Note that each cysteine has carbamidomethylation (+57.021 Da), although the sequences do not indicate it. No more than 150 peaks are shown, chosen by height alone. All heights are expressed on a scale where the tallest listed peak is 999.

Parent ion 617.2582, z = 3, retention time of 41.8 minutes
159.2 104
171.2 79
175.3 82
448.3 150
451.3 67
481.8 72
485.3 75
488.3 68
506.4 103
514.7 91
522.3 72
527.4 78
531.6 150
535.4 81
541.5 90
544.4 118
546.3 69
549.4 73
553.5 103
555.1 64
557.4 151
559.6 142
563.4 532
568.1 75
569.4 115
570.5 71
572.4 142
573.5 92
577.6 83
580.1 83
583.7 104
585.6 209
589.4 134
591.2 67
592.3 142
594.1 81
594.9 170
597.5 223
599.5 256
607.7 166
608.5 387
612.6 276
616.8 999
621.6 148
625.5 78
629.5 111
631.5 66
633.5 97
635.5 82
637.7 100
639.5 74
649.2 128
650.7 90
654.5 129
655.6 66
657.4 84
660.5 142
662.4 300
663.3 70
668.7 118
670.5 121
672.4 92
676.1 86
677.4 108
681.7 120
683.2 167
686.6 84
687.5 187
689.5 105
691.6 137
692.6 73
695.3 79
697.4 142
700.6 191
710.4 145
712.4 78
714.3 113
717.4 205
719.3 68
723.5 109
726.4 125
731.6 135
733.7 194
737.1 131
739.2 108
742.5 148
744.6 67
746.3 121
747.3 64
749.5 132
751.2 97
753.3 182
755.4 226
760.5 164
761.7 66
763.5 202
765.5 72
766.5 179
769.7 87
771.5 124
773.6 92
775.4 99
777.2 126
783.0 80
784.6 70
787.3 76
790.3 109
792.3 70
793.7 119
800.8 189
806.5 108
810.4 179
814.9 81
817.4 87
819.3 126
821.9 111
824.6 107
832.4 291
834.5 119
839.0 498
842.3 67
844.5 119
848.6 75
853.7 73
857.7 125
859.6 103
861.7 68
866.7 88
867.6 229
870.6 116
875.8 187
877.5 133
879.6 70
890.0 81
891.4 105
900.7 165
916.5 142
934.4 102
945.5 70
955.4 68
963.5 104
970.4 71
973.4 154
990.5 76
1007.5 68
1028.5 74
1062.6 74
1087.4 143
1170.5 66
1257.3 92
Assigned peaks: 175.3 is y_1; 448.3 is y_3; 563.4 is y_4; 662.4 is y_5; 763.5 is y_6; 877.5 is y_7; 934.4 is y_8; 875.8 is y_15++; 569.4 is b_5; 973.4 is b_9; 1087.4 is b_10; 544.4 is b_10++; 594.9 is b_11++; 916.5 is b_8 or y_8-H2O; 663.3 is y_5 13C
Suggested sequence: VGCDHMDTGNTVDCLR
Certainty: very high
Modified residues: only the fixed ones
Elemental formula: C71H116N24O28S3
Calculated mass: 1848.7553 Da
Precursor mass error: -1.4 ppm
Source protein: Neuroligin-2 isoform X1 (NLGN2, A0A6J0U457)
Location: 320-335
Observed mass: 1848.753 Da

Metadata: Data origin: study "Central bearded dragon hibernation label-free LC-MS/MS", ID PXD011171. The specimen is from Pogona vitticeps. The protein sample was treated with trypsin for digestion. The measurements were made on Orbitrap Fusion Lumos. Expect fragment mass errors of up to 0.5 m/z.